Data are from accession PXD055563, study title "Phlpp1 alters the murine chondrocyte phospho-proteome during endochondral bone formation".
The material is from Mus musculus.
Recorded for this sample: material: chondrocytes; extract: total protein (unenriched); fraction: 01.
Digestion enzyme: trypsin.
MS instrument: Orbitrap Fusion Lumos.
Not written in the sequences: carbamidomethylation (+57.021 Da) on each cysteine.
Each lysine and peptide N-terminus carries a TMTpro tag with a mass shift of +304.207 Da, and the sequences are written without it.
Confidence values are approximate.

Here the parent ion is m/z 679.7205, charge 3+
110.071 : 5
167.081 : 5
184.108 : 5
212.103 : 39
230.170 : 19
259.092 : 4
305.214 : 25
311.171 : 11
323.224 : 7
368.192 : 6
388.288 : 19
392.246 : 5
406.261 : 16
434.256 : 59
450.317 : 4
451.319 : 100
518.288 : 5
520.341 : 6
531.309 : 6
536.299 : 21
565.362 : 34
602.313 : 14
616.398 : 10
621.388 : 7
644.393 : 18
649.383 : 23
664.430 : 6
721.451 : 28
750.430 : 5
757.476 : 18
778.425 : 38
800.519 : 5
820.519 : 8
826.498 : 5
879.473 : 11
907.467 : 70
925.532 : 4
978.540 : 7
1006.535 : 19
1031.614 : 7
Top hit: SGSLEEVPNVGVNK (firm)
Mods: only the fixed ones
Formula: C76[13C]14H151N19[15N]4O29
Monoisotopic mass: 2036.1399 Da
Precursor mass error: -0.1 ppm
Cleavages seen: 11 of 13
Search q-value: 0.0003
Species: Mus musculus
Stretches of unproven order: G2-S3, P8-N9
Matched peaks: 184.11 is int(PN-CO), 212.10 is int(PN), 259.09 is int(EE), 305.21 is tag ion, 311.17 is int(VPN), 368.19 is int(PNVG), 392.25 is b1, 451.32 is y1, 518.29 is b3-H2O, 536.30 is b3, 565.36 is y2, 621.39 is a4, 649.38 is b4, 664.43 is y3, 721.45 is y4, 750.43 is a5, 778.43 is b5, 820.52 is y5, 879.47 is a6, 907.47 is b6, 978.54 is a7, 1006.54 is b7, 1031.61 is y7